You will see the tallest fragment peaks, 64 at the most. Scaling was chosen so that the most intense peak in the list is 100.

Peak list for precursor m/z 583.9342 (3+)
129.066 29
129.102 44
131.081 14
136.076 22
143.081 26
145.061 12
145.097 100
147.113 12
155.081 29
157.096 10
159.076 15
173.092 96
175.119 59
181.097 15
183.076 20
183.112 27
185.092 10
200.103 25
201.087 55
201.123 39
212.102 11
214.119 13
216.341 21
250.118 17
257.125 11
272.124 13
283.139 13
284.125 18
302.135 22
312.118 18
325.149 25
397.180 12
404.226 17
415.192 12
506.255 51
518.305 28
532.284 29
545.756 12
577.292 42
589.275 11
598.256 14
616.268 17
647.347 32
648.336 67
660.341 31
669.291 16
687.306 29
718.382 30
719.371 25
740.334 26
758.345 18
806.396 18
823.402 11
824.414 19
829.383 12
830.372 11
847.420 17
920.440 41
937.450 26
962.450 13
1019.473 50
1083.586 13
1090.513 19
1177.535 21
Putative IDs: no reliable match

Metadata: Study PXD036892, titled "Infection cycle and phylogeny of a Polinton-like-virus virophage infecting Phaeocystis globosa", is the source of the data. The study isolates and characterises a virophage (PgVV-14T) that co-infects the alga Phaeocystis globosa together with the giant virus PgV-14T. Proteomics was done on purified viral particles, a virophage-only lysate, and infected versus control cells at early, middle and late infection (4, 6 and 8 h). Digestion of the proteins employed trypsin. Dissociation method: HCD.